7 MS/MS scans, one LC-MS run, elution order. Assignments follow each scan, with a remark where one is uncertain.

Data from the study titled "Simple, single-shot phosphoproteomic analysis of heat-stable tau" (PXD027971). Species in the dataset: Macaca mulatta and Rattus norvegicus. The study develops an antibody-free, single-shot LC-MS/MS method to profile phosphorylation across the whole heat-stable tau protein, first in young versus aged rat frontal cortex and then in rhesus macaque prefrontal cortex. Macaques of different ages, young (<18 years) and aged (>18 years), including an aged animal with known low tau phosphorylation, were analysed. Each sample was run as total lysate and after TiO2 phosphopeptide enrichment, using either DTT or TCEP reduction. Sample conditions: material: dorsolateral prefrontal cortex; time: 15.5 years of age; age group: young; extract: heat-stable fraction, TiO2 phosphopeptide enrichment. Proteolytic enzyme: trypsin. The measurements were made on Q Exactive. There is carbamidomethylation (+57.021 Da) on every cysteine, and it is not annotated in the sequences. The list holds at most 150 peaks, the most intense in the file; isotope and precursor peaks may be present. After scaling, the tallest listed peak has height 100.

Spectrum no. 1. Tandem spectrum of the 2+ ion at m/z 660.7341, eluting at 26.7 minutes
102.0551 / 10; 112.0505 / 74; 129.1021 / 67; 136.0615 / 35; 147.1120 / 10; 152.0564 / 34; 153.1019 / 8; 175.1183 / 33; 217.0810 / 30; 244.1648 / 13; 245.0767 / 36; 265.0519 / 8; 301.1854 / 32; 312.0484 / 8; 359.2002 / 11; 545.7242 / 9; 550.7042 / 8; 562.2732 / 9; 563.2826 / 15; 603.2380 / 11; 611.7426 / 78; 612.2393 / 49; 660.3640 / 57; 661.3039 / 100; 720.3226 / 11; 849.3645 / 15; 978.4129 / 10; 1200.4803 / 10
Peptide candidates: no reliable match
Precursor neutral mass: 1319.454 Da

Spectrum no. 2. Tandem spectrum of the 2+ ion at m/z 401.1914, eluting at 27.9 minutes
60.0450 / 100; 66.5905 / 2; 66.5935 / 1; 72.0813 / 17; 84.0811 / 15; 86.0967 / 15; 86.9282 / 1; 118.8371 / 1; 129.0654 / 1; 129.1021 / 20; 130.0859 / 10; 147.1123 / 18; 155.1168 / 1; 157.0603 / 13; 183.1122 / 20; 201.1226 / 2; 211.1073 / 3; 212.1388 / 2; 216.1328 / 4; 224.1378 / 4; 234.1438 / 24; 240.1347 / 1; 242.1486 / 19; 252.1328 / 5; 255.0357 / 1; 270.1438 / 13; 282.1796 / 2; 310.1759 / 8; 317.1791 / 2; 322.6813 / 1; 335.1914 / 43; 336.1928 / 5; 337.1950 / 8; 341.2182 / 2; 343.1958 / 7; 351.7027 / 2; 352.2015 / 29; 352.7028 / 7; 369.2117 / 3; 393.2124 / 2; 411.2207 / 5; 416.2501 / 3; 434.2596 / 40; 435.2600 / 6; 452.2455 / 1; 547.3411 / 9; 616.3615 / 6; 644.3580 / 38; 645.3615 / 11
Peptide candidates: {"SS(+79.97)LVTSK": "favoured, 80%", "S(+79.97)SLVTSK": "outside chance, 15%"}
Precursor neutral mass: 800.368 Da
Peak annotations (top candidate):
60.0450: a1
72.0813: imm(V)
84.0811: imm(K-NH3)
86.0967: imm(L/I)
129.1021: y1-H2O
130.0859: y1-NH3
147.1123: y1
157.0603: b2-H3PO4
183.1122: internal VT-H2O
201.1226: internal VT
216.1328: y2-H2O
234.1438: y2
255.0357: b2
270.1438: b3-H3PO4
317.1791: y3-H2O
335.1914: y3
336.1928: y3 isotope
352.2015: precursor-H3PO4^2+
352.7028: precursor-H3PO4^2+ isotope
369.2117: b4-H3PO4
416.2501: y4-H2O
434.2596: y4
435.2600: y4 isotope
547.3411: y5
616.3615: y6-H3PO4

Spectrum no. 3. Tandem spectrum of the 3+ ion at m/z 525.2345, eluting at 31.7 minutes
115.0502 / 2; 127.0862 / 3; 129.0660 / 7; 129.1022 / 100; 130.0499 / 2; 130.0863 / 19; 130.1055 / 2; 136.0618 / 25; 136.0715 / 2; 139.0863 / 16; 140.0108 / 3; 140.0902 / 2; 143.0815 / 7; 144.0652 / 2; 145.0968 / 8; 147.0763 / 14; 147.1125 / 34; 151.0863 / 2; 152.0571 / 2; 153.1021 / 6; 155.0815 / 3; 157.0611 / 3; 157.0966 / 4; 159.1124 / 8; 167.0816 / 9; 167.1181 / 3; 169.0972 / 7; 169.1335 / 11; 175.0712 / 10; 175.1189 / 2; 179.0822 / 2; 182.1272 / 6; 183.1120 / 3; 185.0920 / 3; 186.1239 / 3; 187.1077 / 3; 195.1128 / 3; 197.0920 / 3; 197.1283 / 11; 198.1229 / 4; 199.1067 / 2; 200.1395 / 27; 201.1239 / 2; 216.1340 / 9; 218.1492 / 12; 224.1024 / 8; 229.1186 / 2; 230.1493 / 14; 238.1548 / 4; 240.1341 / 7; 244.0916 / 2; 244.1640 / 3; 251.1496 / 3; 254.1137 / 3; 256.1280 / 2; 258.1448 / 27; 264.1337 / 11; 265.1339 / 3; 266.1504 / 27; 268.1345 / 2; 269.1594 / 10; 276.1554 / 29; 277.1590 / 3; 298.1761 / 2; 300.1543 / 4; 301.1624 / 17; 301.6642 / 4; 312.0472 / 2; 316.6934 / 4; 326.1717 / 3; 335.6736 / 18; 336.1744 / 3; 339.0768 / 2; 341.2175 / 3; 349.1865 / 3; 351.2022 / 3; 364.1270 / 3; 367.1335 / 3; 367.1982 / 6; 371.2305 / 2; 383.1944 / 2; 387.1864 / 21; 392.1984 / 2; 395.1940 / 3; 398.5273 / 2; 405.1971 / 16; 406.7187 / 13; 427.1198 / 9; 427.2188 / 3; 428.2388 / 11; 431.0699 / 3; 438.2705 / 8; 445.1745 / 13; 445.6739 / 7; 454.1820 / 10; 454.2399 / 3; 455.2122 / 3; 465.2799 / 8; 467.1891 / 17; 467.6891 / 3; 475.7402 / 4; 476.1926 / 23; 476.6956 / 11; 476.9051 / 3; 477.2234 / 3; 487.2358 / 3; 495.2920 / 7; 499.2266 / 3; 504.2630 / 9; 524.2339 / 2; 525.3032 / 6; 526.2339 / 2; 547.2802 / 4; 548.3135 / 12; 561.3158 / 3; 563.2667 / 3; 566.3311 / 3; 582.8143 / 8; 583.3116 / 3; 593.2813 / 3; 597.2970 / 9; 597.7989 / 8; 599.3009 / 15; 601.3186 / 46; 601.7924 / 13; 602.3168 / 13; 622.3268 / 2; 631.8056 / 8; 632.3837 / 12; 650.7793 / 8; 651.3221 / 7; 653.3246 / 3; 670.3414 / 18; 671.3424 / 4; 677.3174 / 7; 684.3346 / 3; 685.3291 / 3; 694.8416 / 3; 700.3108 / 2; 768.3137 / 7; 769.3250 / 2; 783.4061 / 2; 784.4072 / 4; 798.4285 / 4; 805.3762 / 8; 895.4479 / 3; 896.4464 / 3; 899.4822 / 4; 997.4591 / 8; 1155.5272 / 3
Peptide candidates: unassigned
Precursor neutral mass: 1572.682 Da

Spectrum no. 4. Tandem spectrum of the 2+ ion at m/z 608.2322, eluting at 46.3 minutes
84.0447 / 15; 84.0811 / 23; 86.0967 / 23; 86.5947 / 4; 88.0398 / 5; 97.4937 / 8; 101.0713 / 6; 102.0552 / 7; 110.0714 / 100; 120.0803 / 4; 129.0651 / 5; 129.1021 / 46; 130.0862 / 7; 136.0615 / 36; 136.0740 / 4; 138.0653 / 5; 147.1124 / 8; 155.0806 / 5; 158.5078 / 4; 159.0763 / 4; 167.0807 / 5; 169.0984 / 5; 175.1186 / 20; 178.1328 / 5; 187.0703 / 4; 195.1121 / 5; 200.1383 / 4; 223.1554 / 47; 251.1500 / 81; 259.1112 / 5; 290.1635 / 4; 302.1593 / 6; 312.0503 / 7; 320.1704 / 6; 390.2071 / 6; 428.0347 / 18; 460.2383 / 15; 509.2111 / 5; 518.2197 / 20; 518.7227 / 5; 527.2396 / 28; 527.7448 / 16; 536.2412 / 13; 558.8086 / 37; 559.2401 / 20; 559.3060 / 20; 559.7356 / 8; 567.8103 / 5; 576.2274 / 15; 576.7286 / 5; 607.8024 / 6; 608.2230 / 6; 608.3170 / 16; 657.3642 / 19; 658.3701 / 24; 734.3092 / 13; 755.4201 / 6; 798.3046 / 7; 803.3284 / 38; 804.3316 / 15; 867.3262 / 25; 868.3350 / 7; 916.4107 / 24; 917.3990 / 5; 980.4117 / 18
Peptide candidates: none found
Precursor neutral mass: 1214.450 Da

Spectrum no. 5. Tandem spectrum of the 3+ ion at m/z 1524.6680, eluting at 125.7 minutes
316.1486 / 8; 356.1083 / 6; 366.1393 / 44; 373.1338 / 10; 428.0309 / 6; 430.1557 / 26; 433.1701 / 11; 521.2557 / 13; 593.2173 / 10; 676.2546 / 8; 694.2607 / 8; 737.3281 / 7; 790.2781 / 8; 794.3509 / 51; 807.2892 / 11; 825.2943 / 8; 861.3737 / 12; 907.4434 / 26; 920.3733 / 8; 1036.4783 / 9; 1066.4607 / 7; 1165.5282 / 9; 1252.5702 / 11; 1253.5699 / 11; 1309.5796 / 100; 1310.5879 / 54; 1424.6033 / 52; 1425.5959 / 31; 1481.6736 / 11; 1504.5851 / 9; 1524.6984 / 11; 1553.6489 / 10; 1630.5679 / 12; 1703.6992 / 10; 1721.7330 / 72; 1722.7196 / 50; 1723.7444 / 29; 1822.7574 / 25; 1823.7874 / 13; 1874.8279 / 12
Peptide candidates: unknown
Precursor neutral mass: 4570.982 Da

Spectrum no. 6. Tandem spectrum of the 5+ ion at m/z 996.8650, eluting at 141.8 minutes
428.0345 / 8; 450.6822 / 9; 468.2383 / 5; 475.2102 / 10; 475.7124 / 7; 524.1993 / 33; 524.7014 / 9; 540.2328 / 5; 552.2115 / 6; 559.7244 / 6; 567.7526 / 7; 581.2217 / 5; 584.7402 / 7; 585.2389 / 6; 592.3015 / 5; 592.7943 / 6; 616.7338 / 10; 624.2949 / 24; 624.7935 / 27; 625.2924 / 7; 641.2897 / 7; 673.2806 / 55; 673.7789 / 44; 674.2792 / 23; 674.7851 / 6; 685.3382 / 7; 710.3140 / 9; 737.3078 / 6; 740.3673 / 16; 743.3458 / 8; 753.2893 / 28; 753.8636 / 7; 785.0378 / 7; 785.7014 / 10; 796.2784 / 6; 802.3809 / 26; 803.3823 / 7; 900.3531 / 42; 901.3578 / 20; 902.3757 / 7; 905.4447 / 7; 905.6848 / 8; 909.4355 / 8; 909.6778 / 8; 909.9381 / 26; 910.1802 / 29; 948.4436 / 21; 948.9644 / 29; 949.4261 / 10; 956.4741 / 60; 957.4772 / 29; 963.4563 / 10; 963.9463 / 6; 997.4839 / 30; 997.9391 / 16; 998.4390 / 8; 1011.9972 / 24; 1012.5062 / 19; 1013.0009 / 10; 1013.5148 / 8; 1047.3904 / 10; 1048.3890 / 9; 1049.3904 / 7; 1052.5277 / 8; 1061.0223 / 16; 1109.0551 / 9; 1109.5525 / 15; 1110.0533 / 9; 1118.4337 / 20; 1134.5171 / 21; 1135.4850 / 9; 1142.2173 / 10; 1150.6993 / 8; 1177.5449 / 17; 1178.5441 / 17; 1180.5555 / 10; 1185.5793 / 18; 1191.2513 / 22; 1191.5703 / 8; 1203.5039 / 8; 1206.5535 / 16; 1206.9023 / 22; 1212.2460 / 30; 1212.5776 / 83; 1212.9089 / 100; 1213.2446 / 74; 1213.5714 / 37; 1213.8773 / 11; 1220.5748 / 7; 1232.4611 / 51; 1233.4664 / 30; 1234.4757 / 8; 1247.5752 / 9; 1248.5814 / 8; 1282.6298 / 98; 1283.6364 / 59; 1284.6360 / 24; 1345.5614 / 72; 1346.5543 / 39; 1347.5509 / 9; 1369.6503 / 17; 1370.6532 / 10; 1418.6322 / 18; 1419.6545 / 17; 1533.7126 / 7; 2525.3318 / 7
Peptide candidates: unidentified
Precursor neutral mass: 4979.289 Da

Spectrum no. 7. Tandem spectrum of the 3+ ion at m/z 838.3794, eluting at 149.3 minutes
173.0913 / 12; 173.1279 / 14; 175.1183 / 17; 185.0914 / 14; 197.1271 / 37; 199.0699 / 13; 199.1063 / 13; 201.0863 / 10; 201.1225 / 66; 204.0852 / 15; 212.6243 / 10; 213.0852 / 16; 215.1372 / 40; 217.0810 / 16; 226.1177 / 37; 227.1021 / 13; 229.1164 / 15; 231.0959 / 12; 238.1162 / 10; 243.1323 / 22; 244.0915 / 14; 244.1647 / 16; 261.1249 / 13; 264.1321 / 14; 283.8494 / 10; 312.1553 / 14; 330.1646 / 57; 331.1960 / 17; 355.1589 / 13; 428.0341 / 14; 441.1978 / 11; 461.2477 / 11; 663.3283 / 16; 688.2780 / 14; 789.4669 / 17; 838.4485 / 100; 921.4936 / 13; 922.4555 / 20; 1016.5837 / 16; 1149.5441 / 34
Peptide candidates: none found
Precursor neutral mass: 2512.116 Da